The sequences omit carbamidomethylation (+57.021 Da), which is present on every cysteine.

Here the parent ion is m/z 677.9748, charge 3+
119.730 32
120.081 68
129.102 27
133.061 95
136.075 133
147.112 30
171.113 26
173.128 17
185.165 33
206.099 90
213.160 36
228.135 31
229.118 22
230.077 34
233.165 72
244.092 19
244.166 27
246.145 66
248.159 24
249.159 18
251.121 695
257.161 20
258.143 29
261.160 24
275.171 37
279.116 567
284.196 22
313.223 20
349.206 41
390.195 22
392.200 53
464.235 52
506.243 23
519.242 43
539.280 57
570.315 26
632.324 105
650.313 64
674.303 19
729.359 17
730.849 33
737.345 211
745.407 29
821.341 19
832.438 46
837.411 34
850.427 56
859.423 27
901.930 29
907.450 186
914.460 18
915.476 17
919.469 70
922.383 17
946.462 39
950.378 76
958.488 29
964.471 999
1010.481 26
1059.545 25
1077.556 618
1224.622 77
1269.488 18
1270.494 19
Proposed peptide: DNENVINEYSSILEDQK + a sodium ion in place of a proton (+21.982 Da) (site open) 90%
From protein: Fibrinogen beta chain (Fgb, P14480); Location: 152-168; Taxon: Rattus norvegicus; Precursor neutral mass: 2030.903 Da
Annotated peaks:
  129.10 y(1)-H2O
  136.08 imm Y
  147.11 y(1)
  230.08 b(2)
  251.12 y(4)-H2O++
  257.16 y(2)-H2O
  258.14 y(2)-NH3
  275.17 y(2)
  390.20 y(3)
  519.24 y(4)
  632.32 y(5)
  674.30 y(11)++
  730.85 y(12)++
  745.41 y(6)
  832.44 y(7)
  837.41 y(14)++
  901.93 y(15)++
  919.47 y(8)
  922.38 a(8)
  950.38 b(8)
  1269.49 b(11)-H2O
  1270.49 b(11)-NH3

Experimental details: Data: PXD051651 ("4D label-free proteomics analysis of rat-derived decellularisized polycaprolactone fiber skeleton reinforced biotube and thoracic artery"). Derived from Rattus norvegicus. Sample conditions: material: decellularized polycaprolactone fiber reinforced biotube. The protein sample was treated with trypsin for digestion. Setup: Orbitrap Fusion, HCD.